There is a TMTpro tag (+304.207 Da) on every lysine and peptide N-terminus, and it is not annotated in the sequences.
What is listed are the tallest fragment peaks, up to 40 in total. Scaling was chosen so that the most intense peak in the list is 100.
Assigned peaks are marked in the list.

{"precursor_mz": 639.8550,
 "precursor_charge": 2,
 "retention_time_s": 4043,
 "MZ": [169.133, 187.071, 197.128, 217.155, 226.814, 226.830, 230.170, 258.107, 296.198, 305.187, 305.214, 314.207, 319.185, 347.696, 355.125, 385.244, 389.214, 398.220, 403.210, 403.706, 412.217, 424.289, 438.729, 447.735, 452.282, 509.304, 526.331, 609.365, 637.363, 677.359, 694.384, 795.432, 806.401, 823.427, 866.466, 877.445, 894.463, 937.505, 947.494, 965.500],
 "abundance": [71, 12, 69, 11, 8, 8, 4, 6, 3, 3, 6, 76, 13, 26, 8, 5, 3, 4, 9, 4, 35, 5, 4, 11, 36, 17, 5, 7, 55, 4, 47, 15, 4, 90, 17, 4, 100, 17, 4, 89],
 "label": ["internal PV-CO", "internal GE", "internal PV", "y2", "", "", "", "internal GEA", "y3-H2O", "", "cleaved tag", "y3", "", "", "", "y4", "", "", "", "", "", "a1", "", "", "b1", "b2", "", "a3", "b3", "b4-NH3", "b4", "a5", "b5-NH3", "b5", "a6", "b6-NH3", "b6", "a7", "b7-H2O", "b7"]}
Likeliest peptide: FGQGEAAPVV
Estimated confidence: 0.99
Runners-up: none close
Modified residues: only the fixed ones; Calculated monoisotopic mass: 1277.6940 Da; Precursor mass error: +1.1 ppm; Explained intensity: 84%; Bonds covered: 8 of 9; Neutral mass: 1277.695 Da; Order not fixed by the main ion series: none

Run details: Cleavage enzyme: trypsin. Acquired on Orbitrap Fusion Lumos.